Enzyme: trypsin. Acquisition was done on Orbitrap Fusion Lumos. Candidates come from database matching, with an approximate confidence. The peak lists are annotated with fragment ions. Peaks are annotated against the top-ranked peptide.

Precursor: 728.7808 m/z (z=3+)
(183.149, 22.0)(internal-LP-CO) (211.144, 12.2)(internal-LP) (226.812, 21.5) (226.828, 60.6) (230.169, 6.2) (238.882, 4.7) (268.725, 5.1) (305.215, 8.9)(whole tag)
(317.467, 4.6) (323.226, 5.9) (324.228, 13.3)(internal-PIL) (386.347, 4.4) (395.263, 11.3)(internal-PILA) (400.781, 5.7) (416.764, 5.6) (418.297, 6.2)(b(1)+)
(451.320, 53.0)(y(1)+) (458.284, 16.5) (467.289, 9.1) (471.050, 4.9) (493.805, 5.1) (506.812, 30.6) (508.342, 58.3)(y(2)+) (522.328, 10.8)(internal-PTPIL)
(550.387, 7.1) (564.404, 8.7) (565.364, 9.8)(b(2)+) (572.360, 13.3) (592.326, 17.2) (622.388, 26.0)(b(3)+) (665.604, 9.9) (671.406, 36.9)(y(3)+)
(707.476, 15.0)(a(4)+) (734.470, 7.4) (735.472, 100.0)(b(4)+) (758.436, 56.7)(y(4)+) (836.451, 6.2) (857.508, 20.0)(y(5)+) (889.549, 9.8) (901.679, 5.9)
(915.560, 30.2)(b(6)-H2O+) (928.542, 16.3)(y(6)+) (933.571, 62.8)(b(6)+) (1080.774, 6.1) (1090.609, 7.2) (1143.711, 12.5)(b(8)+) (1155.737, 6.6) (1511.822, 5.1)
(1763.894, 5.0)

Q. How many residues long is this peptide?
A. Its length is 15 residues.

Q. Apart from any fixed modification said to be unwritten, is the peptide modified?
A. Yes. To be listed: a TMTpro tag on the N-terminus and a TMTpro tag on K15.

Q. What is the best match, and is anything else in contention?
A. (+304.21)-LFGLPTPILAVSYGK(+304.21) 99%